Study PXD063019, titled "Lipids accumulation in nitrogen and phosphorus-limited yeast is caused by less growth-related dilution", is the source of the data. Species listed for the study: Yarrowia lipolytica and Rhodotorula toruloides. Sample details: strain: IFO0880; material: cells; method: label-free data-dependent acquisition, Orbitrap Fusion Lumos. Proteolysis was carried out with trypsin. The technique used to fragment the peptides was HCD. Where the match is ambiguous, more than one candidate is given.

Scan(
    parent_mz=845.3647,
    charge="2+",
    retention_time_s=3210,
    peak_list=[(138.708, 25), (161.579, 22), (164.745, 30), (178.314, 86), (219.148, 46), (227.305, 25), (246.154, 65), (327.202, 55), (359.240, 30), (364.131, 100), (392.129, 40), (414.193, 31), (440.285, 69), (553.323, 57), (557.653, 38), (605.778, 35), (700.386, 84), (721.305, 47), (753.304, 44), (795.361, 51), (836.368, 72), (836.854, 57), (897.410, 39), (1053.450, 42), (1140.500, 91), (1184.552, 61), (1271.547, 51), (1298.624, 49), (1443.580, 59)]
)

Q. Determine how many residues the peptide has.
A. Peptide length = 12 residues.

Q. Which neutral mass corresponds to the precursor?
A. 1688.715 Da, i.e. (m/z − 1.00728) × 2.

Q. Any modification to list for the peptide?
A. Yes, this peptide has N-ethylmaleimide on C1 and N-ethylmaleimide on C4.

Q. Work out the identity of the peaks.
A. y2 at 246.154, y3 at 359.240, y5 at 553.323, y6 at 700.386, y9 at 1184.552, y10 at 1298.624, b2 at 392.129, a2 at 364.131, precursor-H2O²⁺ at 836.368, precursor-NH3²⁺ at 836.854

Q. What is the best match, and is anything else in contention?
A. {"C[Nethylmaleimide]YNC[Nethylmaleimide]QQFGHIAR": "99%"}

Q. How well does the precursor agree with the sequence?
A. The mass error is -2.3 ppm, as the calculated m/z is 845.3667.